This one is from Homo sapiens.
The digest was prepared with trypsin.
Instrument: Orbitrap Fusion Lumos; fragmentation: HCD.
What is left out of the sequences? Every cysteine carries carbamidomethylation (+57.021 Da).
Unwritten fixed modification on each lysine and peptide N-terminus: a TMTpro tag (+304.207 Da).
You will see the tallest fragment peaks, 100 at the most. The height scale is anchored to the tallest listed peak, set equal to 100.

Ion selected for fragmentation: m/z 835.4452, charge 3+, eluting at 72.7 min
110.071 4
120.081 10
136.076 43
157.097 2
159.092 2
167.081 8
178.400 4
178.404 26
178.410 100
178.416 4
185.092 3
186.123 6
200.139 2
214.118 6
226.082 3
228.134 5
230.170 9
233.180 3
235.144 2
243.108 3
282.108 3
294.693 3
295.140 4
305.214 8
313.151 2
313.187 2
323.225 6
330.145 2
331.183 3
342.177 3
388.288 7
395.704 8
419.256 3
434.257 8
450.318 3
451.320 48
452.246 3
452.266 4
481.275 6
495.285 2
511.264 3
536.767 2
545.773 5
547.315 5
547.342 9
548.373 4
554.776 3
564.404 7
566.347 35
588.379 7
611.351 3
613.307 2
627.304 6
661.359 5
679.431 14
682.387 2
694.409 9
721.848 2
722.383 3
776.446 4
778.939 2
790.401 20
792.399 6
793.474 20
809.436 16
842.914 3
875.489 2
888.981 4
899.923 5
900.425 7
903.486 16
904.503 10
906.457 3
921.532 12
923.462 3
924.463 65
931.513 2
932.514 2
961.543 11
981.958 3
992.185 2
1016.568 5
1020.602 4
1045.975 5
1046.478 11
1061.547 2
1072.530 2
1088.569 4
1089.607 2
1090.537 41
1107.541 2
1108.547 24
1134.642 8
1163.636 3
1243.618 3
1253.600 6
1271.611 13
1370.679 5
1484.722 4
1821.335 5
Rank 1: ELFDDPSYVNVQNLDK - 0.99
Modified residues: only the fixed ones; Formula: C100[13C]14H176N22[15N]4O36; Calculated mass: 2503.3092 Da; Precursor mass error: +1.8 ppm; Protein match: SHC-transforming protein 1 (SHC1, P29353); Protein positions: 420-435; Precursor neutral mass: 2503.314 Da; Residues whose order the peaks leave open: P6-S7
Annotation: Imm-F (120.081), Imm-Y (136.076), PS-CO internal (157.097), PS-H2O internal (167.081), PS internal (185.092), VN-CO internal (186.123), VQ-CO internal (200.139), VN internal (214.118), VQ internal (228.134), QN internal (243.108), whole tag (305.214), VNV internal (313.187), NVQ internal (342.177), b1+ (434.257), y1+ (451.320), y5-H2O++ (452.266), b2+ (547.342), y2+ (566.347), y3+ (679.431), b3+ (694.409), y4-NH3+ (776.446), y4+ (793.474), b4+ (809.436), y5-NH3+ (904.503), b5-H2O+ (906.457), y5+ (921.532), b5+ (924.463), y6+ (1020.602), b7-H2O+ (1090.537), b7+ (1108.547), y7+ (1134.642), a8+ (1243.618), b8-H2O+ (1253.600), b8+ (1271.611), b9+ (1370.679), b10+ (1484.722)